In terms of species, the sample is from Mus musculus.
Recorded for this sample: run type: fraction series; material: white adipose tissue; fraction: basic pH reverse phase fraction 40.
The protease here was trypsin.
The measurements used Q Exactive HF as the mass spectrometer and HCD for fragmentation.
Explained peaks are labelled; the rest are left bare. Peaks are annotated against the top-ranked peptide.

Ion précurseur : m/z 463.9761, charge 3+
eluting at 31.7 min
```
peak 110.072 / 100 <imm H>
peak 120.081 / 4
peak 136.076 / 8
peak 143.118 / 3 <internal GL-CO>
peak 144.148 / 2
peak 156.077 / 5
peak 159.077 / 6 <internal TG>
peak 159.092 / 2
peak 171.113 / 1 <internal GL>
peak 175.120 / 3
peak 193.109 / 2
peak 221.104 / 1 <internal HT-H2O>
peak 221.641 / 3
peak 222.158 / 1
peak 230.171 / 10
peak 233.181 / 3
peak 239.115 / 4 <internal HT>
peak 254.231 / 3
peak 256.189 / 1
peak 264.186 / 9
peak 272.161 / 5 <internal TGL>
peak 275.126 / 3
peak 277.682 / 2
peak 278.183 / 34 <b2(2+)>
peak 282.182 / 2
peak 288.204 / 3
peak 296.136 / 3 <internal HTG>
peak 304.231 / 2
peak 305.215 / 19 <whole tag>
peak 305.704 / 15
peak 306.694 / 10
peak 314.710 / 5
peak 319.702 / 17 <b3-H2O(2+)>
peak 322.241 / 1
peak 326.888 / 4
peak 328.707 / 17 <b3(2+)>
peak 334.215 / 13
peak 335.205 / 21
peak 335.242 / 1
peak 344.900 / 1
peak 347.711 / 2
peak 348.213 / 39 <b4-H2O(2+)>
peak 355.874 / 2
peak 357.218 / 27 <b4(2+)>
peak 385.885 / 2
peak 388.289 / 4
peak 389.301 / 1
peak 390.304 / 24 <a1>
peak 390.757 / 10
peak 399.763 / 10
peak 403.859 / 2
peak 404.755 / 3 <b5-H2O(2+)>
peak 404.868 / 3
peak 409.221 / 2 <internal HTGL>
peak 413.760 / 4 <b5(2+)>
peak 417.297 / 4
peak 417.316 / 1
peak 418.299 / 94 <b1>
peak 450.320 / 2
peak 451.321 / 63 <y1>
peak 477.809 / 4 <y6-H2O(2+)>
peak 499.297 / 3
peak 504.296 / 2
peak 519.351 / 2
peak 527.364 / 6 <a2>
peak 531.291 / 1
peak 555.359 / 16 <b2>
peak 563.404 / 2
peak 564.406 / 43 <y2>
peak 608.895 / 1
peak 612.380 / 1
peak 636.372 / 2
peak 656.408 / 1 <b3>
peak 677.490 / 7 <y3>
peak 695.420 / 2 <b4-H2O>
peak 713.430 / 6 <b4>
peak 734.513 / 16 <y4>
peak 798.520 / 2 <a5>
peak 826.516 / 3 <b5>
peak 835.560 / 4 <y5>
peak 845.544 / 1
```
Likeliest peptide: (tmtpro)-IHTGLLK(tmtpro) (confident, 99%)
Chemical formula: C52[13C]14H114N12[15N]4O15 | Monoisotopic mass: 1388.9001 Da | Explained intensity: 74% | Bonds covered: 6 of 6 | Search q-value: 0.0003 | Observed mass: 1388.906 Da